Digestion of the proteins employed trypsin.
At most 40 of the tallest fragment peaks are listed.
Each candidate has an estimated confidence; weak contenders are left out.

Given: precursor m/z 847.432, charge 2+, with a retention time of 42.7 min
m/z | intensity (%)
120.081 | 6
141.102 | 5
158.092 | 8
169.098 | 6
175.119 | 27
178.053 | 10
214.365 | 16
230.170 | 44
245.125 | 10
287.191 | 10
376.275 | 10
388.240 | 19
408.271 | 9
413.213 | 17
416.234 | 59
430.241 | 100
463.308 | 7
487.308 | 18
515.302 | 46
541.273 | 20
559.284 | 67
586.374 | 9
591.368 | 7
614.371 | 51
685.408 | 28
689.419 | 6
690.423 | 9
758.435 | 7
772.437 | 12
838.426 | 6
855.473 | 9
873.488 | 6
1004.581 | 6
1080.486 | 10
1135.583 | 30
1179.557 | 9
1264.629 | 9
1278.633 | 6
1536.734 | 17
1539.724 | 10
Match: [+229.1629]-GEVVASTFDEPASR
Chance of being right: 99%
Formula: C70[13C]4H117N18[15N]O26 | Calculated mass: 1692.8522 Da | Cleavages seen: 10 of 13 | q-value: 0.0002 | Order not shown by the fragments: F8-D9, P11-S13
Fragment assignments: {"120.081": "imm F", "141.102": "internal-PA-CO", "158.092": "y1-NH3", "169.098": "internal-PA", "175.119": "y1", "230.170": "whole tag", "245.125": "y2-NH3", "287.191": "b1", "388.240": "a2", "413.213": "y4-NH3", "416.234": "b2", "430.241": "y4", "487.308": "a3", "515.302": "b3", "541.273": "y5-H2O", "559.284": "y5", "586.374": "a4", "614.371": "b4", "685.408": "b5", "772.437": "b6", "838.426": "parent-H2O 2+", "855.473": "b7-H2O", "873.488": "b7", "1080.486": "y10", "1135.583": "b9", "1179.557": "y11", "1264.629": "b10", "1278.633": "y12"}